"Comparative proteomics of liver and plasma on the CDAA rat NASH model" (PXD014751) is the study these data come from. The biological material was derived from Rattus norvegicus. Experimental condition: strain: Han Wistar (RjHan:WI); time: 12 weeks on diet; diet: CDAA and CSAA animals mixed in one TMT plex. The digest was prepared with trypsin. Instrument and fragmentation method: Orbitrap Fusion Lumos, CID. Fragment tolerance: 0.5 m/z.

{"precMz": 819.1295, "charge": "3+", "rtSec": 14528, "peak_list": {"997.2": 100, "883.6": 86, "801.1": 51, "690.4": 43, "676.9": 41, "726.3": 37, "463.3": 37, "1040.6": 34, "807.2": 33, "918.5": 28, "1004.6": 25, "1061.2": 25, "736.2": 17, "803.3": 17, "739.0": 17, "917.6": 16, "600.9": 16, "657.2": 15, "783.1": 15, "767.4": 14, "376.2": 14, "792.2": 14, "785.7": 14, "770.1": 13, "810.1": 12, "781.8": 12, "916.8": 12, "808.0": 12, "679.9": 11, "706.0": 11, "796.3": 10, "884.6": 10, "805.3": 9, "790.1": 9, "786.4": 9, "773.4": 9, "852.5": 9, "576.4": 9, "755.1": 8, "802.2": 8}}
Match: [TMT6plex]-SDFLLIYGDVVSNINISK[TMT6plex]
ID confidence: 99%
Close rivals: nothing close
Molecular formula: C107[13C]8H185N23[15N]2O33
Calculated monoisotopic mass: 2454.3776 Da
Precursor mass error: -4.4 ppm
Explained intensity: 59%
Backbone bonds with an ion: 9 of 17
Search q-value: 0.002
Protein match: Translation initiation factor eIF2B subunit epsilon (Eif2b5, Q64350)
Location: 141-158
Species: Rattus norvegicus
Stretches of unproven order: S1-L5, Y7-V10, N13-I14
Fragment matches: 376.2 -> y1; 463.3 -> y2; 576.4 -> y3; 676.9 -> b10²⁺; 690.4 -> y4; 726.3 -> b11²⁺; 770.1 -> b12²⁺; 805.3 -> b5; 883.6 -> b14²⁺; 917.6 -> y6; 918.5 -> b6; 997.2 -> b16²⁺; 1004.6 -> y7; 1040.6 -> b17²⁺; 1061.2 -> y17-H2O²⁺